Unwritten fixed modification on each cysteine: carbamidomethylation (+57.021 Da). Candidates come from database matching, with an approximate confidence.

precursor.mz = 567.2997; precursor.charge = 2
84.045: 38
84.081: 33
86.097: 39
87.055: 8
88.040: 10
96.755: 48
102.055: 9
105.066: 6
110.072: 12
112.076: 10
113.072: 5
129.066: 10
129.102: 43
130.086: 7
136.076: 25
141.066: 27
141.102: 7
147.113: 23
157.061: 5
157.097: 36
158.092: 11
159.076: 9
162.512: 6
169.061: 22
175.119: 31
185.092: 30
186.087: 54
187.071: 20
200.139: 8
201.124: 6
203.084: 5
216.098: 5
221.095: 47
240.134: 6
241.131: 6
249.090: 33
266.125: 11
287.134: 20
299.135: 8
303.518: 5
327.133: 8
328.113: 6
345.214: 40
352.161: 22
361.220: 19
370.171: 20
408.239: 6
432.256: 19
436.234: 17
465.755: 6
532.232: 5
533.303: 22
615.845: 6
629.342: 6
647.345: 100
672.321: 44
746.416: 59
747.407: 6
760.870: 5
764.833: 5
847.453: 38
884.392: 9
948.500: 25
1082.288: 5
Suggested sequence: ANTTVNTASVR
Probability: 99%
Could also be: n/a
Modifications: none | Theoretical neutral mass: 1132.5836 Da | Share of listed intensity explained: 37%
Assignments: 87.055 [imm N], 158.092 [a2], 169.061 [b2-17], 175.119 [y1], 186.087 [b2], 287.134 [b3], 361.220 [y3], 370.171 [b4-18], 432.256 [y4], 465.755 [y9-18^2], 533.303 [y5], 629.342 [y6-18], 647.345 [y6], 746.416 [y7], 847.453 [y8], 948.500 [y9]

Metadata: Taxon: Trichoplax sp. H2. Recorded for this sample: material: whole animals. Cleavage enzyme: trypsin. These are HCD spectra acquired on Q Exactive.